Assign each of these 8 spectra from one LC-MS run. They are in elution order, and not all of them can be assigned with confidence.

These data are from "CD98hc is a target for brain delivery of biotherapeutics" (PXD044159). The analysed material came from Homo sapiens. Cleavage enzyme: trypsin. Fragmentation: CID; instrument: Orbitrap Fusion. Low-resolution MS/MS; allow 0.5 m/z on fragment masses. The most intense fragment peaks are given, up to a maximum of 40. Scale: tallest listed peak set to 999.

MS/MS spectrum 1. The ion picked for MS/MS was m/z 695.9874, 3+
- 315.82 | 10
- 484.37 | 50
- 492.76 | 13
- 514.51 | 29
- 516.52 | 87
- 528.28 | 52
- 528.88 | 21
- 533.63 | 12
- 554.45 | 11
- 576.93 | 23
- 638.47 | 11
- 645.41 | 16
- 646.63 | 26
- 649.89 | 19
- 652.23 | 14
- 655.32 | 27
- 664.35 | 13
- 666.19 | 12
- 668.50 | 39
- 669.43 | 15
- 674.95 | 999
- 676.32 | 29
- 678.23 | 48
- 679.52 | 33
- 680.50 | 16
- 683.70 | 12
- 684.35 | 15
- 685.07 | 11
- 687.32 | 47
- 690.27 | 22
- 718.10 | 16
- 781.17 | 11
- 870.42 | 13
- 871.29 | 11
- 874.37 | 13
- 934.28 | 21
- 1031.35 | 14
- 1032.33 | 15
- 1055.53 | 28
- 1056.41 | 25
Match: [+229.1629]-ERDEAGPAPPC[+57.0215]MM[+15.9949]HSR
Conf.: 0.45
Other possibilities: [+229.1629]-ERDEAGPAPPC[+57.0215]M[+15.9949]MHSR - 0.40
The site of the modification is ambiguous.
Protein: Tubulointerstitial nephritis antigen-like (TINAGL1, Q9GZM7) | Location: 299-314 | Organism: Homo sapiens
Labelled peaks, taking the likeliest candidate:
- 315.82 | 10 <?>
- 484.37 | 50 <?>
- 492.76 | 13 <?>
- 514.51 | 29 <?>
- 516.52 | 87 <y8++>
- 528.28 | 52 <?>
- 528.88 | 21 <?>
- 533.63 | 12 <?>
- 554.45 | 11 <?>
- 576.93 | 23 <?>
- 638.47 | 11 <?>
- 645.41 | 16 <?>
- 646.63 | 26 <?>
- 649.89 | 19 <?>
- 652.23 | 14 <?>
- 655.32 | 27 <y12-H2O++>
- 664.35 | 13 <?>
- 666.19 | 12 <?>
- 668.50 | 39 <?>
- 669.43 | 15 <?>
- 674.95 | 999 <?>
- 676.32 | 29 <?>
- 678.23 | 48 <?>
- 679.52 | 33 <?>
- 680.50 | 16 <?>
- 683.70 | 12 <?>
- 684.35 | 15 <?>
- 685.07 | 11 <?>
- 687.32 | 47 <?>
- 690.27 | 22 <parent-H2O+++>
- 718.10 | 16 <?>
- 781.17 | 11 <?>
- 870.42 | 13 <?>
- 871.29 | 11 <?>
- 874.37 | 13 <?>
- 934.28 | 21 <y7>
- 1031.35 | 14 <?>
- 1032.33 | 15 <?>
- 1055.53 | 28 <b8>
- 1056.41 | 25 <?>

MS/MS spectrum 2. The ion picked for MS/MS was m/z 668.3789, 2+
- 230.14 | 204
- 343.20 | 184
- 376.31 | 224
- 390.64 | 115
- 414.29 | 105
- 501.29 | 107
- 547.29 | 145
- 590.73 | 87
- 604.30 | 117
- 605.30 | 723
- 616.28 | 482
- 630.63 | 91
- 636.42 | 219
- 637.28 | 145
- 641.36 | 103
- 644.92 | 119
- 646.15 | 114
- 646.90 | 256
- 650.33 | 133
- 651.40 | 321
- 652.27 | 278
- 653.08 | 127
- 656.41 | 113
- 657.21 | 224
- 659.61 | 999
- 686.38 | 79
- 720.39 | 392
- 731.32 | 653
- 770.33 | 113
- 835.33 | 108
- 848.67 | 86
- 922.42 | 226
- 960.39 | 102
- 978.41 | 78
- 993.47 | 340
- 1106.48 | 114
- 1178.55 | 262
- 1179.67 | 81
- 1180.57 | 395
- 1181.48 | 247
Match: [+229.1629]-LASDDTQK[+229.1629]
Conf.: 0.99
PTMs: a TMT 6/10/11-plex tag on the N-terminus and a TMT 6/10/11-plex tag on K8 | Formula: C51[13C]8H100N12[15N]2O20 | Mass error: -1.1 ppm | Share of listed intensity explained: 52% | Backbone bonds with an ion: 6 of 7 | Protein: Cingulin-like protein 1 (CGNL1, Q0VF96) | Location: 21-28 | Organism: Homo sapiens
Labelled peaks:
- 230.14 | 204 <?>
- 343.20 | 184 <b1>
- 376.31 | 224 <y1>
- 390.64 | 115 <?>
- 414.29 | 105 <b2>
- 501.29 | 107 <b3>
- 547.29 | 145 <?>
- 590.73 | 87 <?>
- 604.30 | 117 <?>
- 605.30 | 723 <y3>
- 616.28 | 482 <b4>
- 630.63 | 91 <?>
- 636.42 | 219 <?>
- 637.28 | 145 <?>
- 641.36 | 103 <?>
- 644.92 | 119 <?>
- 646.15 | 114 <?>
- 646.90 | 256 <?>
- 650.33 | 133 <?>
- 651.40 | 321 <?>
- 652.27 | 278 <?>
- 653.08 | 127 <?>
- 656.41 | 113 <?>
- 657.21 | 224 <?>
- 659.61 | 999 <parent-H2O++>
- 686.38 | 79 <?>
- 720.39 | 392 <y4>
- 731.32 | 653 <b5>
- 770.33 | 113 <?>
- 835.33 | 108 <y5>
- 848.67 | 86 <?>
- 922.42 | 226 <y6>
- 960.39 | 102 <b7>
- 978.41 | 78 <?>
- 993.47 | 340 <y7>
- 1106.48 | 114 <?>
- 1178.55 | 262 <?>
- 1179.67 | 81 <?>
- 1180.57 | 395 <?>
- 1181.48 | 247 <?>

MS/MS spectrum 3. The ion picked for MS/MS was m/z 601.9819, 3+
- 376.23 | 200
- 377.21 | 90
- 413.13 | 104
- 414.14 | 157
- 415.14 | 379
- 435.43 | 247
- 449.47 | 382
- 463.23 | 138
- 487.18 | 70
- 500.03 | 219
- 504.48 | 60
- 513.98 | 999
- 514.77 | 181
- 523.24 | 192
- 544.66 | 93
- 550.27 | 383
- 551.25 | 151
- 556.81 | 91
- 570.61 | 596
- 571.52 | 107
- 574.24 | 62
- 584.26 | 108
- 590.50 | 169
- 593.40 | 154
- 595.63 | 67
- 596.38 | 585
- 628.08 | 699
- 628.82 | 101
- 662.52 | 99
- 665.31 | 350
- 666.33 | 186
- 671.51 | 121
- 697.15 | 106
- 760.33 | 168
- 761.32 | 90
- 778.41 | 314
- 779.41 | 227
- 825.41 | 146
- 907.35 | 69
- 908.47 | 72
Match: [+229.1629]-VVGC[+57.0215]DHELDSSK[+229.1629]
Conf.: 0.99
PTMs: a TMT 6/10/11-plex tag on the N-terminus, carbamidomethylation on C4 and a TMT 6/10/11-plex tag on K12 | Formula: C70[13C]8H128N18[15N]2O26S | Mass error: +0.0 ppm | Share of listed intensity explained: 58% | Backbone bonds with an ion: 7 of 11 | Protein: Papilin (PAPLN, O95428) | Location: 156-167 | Organism: Homo sapiens
Labelled peaks:
- 376.23 | 200 <y1>
- 377.21 | 90 <?>
- 413.13 | 104 <?>
- 414.14 | 157 <?>
- 415.14 | 379 <?>
- 435.43 | 247 <?>
- 449.47 | 382 <b6++>
- 463.23 | 138 <y2>
- 487.18 | 70 <?>
- 500.03 | 219 <?>
- 504.48 | 60 <?>
- 513.98 | 999 <b7++>
- 514.77 | 181 <?>
- 523.24 | 192 <y7++>
- 544.66 | 93 <?>
- 550.27 | 383 <y3>
- 551.25 | 151 <y3 isotope>
- 556.81 | 91 <?>
- 570.61 | 596 <b8++>
- 571.52 | 107 <?>
- 574.24 | 62 <?>
- 584.26 | 108 <?>
- 590.50 | 169 <?>
- 593.40 | 154 <?>
- 595.63 | 67 <?>
- 596.38 | 585 <?>
- 628.08 | 699 <b9++>
- 628.82 | 101 <?>
- 662.52 | 99 <?>
- 665.31 | 350 <y4>
- 666.33 | 186 <y4 isotope>
- 671.51 | 121 <b10++>
- 697.15 | 106 <?>
- 760.33 | 168 <b5>
- 761.32 | 90 <b5 isotope>
- 778.41 | 314 <y5>
- 779.41 | 227 <?>
- 825.41 | 146 <?>
- 907.35 | 69 <y6>
- 908.47 | 72 <?>

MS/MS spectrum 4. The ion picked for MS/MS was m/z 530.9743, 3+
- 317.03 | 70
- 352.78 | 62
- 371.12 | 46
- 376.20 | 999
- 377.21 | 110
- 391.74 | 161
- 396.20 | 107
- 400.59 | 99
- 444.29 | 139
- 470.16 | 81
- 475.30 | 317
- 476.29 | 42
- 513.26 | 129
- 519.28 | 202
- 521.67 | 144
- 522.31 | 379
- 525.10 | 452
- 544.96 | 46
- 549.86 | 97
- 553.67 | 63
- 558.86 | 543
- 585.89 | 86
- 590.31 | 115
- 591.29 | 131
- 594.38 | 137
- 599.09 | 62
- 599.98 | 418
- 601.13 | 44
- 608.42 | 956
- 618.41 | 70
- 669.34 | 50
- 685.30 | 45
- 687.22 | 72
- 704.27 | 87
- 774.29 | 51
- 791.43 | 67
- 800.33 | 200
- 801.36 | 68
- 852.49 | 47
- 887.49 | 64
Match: [+229.1629]-ELQSLSNDVK[+229.1629]
Conf.: 0.99
PTMs: a TMT 6/10/11-plex tag on the N-terminus and a TMT 6/10/11-plex tag on K10 | Formula: C63[13C]8H121N15[15N]2O23 | Mass error: -1.2 ppm | Share of listed intensity explained: 65% | Backbone bonds with an ion: 5 of 9 | Protein: Multimerin-2 (MMRN2, Q9H8L6) | Location: 700-709 | Organism: Homo sapiens
Labelled peaks:
- 317.03 | 70 <?>
- 352.78 | 62 <y4++>
- 371.12 | 46 <?>
- 376.20 | 999 <y1>
- 377.21 | 110 <y1 isotope>
- 391.74 | 161 <b5-H2O++>
- 396.20 | 107 <y5++>
- 400.59 | 99 <b5++>
- 444.29 | 139 <?>
- 470.16 | 81 <?>
- 475.30 | 317 <y2>
- 476.29 | 42 <y2 isotope>
- 513.26 | 129 <?>
- 519.28 | 202 <?>
- 521.67 | 144 <?>
- 522.31 | 379 <?>
- 525.10 | 452 <parent-H2O+++>
- 544.96 | 46 <?>
- 549.86 | 97 <b8-H2O++>
- 553.67 | 63 <?>
- 558.86 | 543 <b8++>
- 585.89 | 86 <?>
- 590.31 | 115 <y3>
- 591.29 | 131 <?>
- 594.38 | 137 <?>
- 599.09 | 62 <?>
- 599.98 | 418 <?>
- 601.13 | 44 <?>
- 608.42 | 956 <b9++>
- 618.41 | 70 <?>
- 669.34 | 50 <b4-H2O>
- 685.30 | 45 <?>
- 687.22 | 72 <?>
- 704.27 | 87 <y4>
- 774.29 | 51 <y5-NH3>
- 791.43 | 67 <y5>
- 800.33 | 200 <b5>
- 801.36 | 68 <b5 isotope>
- 852.49 | 47 <?>
- 887.49 | 64 <?>

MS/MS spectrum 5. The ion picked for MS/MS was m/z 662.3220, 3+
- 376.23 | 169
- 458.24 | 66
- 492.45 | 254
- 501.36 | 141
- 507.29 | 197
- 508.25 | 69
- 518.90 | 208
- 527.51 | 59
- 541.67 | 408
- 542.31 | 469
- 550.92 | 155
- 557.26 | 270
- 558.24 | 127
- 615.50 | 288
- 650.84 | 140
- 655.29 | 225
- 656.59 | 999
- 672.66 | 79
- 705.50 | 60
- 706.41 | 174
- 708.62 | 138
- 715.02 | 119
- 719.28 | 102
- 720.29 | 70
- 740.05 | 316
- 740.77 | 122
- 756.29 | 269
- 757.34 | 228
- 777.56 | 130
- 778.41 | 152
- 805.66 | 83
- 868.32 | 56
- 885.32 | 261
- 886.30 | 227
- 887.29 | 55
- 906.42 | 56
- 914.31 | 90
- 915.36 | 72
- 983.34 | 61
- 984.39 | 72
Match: [+229.1629]-DPDPPYSVETPYGYR
Conf.: 0.99
PTMs: a TMT 6/10/11-plex tag on the N-terminus | Formula: C88[13C]4H130N19[15N]O29 | Mass error: +1.2 ppm | Share of listed intensity explained: 53% | Backbone bonds with an ion: 8 of 14 | Protein: KN motif and ankyrin repeat domain-containing protein 2 (KANK2, Q63ZY3) | Location: 27-41 | Organism: Homo sapiens
Labelled peaks:
- 376.23 | 169 <?>
- 458.24 | 66 <?>
- 492.45 | 254 <b7-H2O++ or y8++>
- 501.36 | 141 <b7++>
- 507.29 | 197 <?>
- 508.25 | 69 <?>
- 518.90 | 208 <?>
- 527.51 | 59 <?>
- 541.67 | 408 <b8-H2O++>
- 542.31 | 469 <?>
- 550.92 | 155 <b8++>
- 557.26 | 270 <b3>
- 558.24 | 127 <y4>
- 615.50 | 288 <b9++>
- 650.84 | 140 <?>
- 655.29 | 225 <y5>
- 656.59 | 999 <parent-H2O+++>
- 672.66 | 79 <?>
- 705.50 | 60 <b11-H2O++>
- 706.41 | 174 <?>
- 708.62 | 138 <?>
- 715.02 | 119 <y12++>
- 719.28 | 102 <?>
- 720.29 | 70 <?>
- 740.05 | 316 <?>
- 740.77 | 122 <?>
- 756.29 | 269 <y6>
- 757.34 | 228 <?>
- 777.56 | 130 <?>
- 778.41 | 152 <?>
- 805.66 | 83 <?>
- 868.32 | 56 <y7-NH3>
- 885.32 | 261 <y7>
- 886.30 | 227 <?>
- 887.29 | 55 <?>
- 906.42 | 56 <b14++>
- 914.31 | 90 <b6>
- 915.36 | 72 <?>
- 983.34 | 61 <?>
- 984.39 | 72 <y8>

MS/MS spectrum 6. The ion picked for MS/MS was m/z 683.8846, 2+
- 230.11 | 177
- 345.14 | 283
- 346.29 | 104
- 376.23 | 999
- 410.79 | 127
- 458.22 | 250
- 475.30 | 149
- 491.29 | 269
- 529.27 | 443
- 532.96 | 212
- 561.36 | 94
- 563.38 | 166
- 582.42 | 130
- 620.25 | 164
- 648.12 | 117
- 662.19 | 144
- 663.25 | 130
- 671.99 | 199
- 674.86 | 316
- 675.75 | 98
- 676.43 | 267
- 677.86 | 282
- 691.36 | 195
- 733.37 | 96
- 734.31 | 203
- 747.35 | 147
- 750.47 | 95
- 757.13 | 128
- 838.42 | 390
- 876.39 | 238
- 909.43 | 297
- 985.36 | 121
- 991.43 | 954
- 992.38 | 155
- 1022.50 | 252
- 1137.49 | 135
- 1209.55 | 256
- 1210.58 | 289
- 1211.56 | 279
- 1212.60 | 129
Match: [+229.1629]-DLAFAEDK[+229.1629]
Conf.: 0.99
PTMs: a TMT 6/10/11-plex tag on the N-terminus and a TMT 6/10/11-plex tag on K8 | Formula: C56[13C]8H101N11[15N]2O19 | Mass error: +0.1 ppm | Share of listed intensity explained: 61% | Backbone bonds with an ion: 7 of 7 | Protein: Protein bassoon (BSN, Q9UPA5) | Location: 1277-1284 | Organism: Homo sapiens
Labelled peaks:
- 230.11 | 177 <?>
- 345.14 | 283 <b1>
- 346.29 | 104 <?>
- 376.23 | 999 <y1>
- 410.79 | 127 <y5-H2O++>
- 458.22 | 250 <b2>
- 475.30 | 149 <?>
- 491.29 | 269 <y2>
- 529.27 | 443 <b3>
- 532.96 | 212 <?>
- 561.36 | 94 <?>
- 563.38 | 166 <?>
- 582.42 | 130 <?>
- 620.25 | 164 <y3>
- 648.12 | 117 <?>
- 662.19 | 144 <?>
- 663.25 | 130 <?>
- 671.99 | 199 <?>
- 674.86 | 316 <parent-H2O++>
- 675.75 | 98 <?>
- 676.43 | 267 <b4>
- 677.86 | 282 <?>
- 691.36 | 195 <y4>
- 733.37 | 96 <?>
- 734.31 | 203 <?>
- 747.35 | 147 <b5>
- 750.47 | 95 <?>
- 757.13 | 128 <?>
- 838.42 | 390 <y5>
- 876.39 | 238 <b6>
- 909.43 | 297 <y6>
- 985.36 | 121 <?>
- 991.43 | 954 <b7>
- 992.38 | 155 <b7 isotope>
- 1022.50 | 252 <y7>
- 1137.49 | 135 <?>
- 1209.55 | 256 <?>
- 1210.58 | 289 <?>
- 1211.56 | 279 <?>
- 1212.60 | 129 <?>

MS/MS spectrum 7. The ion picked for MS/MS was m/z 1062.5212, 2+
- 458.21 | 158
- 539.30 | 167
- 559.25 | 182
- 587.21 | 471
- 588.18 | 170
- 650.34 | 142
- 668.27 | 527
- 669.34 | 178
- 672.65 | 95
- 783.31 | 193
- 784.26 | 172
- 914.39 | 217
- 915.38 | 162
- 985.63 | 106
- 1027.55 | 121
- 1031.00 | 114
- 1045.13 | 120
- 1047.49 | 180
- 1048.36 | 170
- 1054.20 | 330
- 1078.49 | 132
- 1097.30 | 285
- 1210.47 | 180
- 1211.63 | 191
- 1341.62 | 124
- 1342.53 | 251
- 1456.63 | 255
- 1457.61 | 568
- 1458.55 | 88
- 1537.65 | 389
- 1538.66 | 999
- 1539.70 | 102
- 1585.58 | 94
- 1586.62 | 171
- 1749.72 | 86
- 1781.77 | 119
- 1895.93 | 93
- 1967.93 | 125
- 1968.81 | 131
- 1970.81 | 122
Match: [+229.1629]-NNEPVMYTYDEYK[+229.1629]
Conf.: 0.99
PTMs: a TMT 6/10/11-plex tag on the N-terminus and a TMT 6/10/11-plex tag on K13 | Formula: C90[13C]8H144N18[15N]2O30S | Mass error: -0.4 ppm | Share of listed intensity explained: 45% | Backbone bonds with an ion: 6 of 12 | Protein: Collagen alpha-1(VIII) chain (COL8A1, P27658) | Location: 681-693 | Organism: Homo sapiens
Labelled peaks:
- 458.21 | 158 <b2>
- 539.30 | 167 <y2>
- 559.25 | 182 <a3>
- 587.21 | 471 <b3>
- 588.18 | 170 <b3 isotope>
- 650.34 | 142 <y3-H2O>
- 668.27 | 527 <y3>
- 669.34 | 178 <y3 isotope>
- 672.65 | 95 <?>
- 783.31 | 193 <y4 or b5>
- 784.26 | 172 <?>
- 914.39 | 217 <b6>
- 915.38 | 162 <b6 isotope>
- 985.63 | 106 <?>
- 1027.55 | 121 <?>
- 1031.00 | 114 <?>
- 1045.13 | 120 <?>
- 1047.49 | 180 <y6>
- 1048.36 | 170 <?>
- 1054.20 | 330 <?>
- 1078.49 | 132 <?>
- 1097.30 | 285 <?>
- 1210.47 | 180 <y7>
- 1211.63 | 191 <?>
- 1341.62 | 124 <y8 or b9>
- 1342.53 | 251 <?>
- 1456.63 | 255 <b10>
- 1457.61 | 568 <?>
- 1458.55 | 88 <?>
- 1537.65 | 389 <y10>
- 1538.66 | 999 <?>
- 1539.70 | 102 <?>
- 1585.58 | 94 <b11>
- 1586.62 | 171 <?>
- 1749.72 | 86 <?>
- 1781.77 | 119 <?>
- 1895.93 | 93 <?>
- 1967.93 | 125 <?>
- 1968.81 | 131 <?>
- 1970.81 | 122 <?>

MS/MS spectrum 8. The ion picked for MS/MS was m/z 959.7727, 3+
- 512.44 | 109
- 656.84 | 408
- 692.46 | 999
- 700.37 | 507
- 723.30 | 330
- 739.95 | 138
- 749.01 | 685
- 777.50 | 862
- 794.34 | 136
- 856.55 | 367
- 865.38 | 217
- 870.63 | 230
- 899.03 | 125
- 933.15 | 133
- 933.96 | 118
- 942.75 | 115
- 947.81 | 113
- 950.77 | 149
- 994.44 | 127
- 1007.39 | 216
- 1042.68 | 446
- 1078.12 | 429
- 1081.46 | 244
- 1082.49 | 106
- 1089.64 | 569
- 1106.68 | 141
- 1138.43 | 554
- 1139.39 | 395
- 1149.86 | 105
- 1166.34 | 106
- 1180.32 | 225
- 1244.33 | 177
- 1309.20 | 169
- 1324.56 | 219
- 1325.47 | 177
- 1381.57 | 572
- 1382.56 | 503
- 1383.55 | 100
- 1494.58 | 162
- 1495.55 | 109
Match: [+229.1629]-AGQVDAHDC[+57.0215]EALGWGSEAAGFQESR
Conf.: 0.99
PTMs: a TMT 6/10/11-plex tag on the N-terminus and carbamidomethylation on C9 | Formula: C118[13C]4H182N35[15N]O43S | Mass error: -0.8 ppm | Share of listed intensity explained: 88% | Backbone bonds with an ion: 15 of 24 | Protein: Transmembrane protein 204 (TMEM204, Q9BSN7) | Location: 65-89 | Organism: Homo sapiens
Labelled peaks:
- 512.44 | 109 <b8++>
- 656.84 | 408 <b10++>
- 692.46 | 999 <b11++>
- 700.37 | 507 <b5>
- 723.30 | 330 <y6>
- 739.95 | 138 <b12-H2O++>
- 749.01 | 685 <b12++>
- 777.50 | 862 <b13++>
- 794.34 | 136 <y7>
- 856.55 | 367 <?>
- 865.38 | 217 <y8>
- 870.63 | 230 <b14++>
- 899.03 | 125 <b15++>
- 933.15 | 133 <?>
- 933.96 | 118 <?>
- 942.75 | 115 <b16++>
- 947.81 | 113 <?>
- 950.77 | 149 <?>
- 994.44 | 127 <y9>
- 1007.39 | 216 <b17++>
- 1042.68 | 446 <b18++>
- 1078.12 | 429 <b19++>
- 1081.46 | 244 <y10>
- 1082.49 | 106 <y10 isotope>
- 1089.64 | 569 <y20++>
- 1106.68 | 141 <b20++>
- 1138.43 | 554 <y11>
- 1139.39 | 395 <y11 isotope>
- 1149.86 | 105 <?>
- 1166.34 | 106 <?>
- 1180.32 | 225 <b21++>
- 1244.33 | 177 <b22++>
- 1309.20 | 169 <?>
- 1324.56 | 219 <y12>
- 1325.47 | 177 <y12 isotope>
- 1381.57 | 572 <y13>
- 1382.56 | 503 <y13 isotope>
- 1383.55 | 100 <?>
- 1494.58 | 162 <y14>
- 1495.55 | 109 <y14 isotope>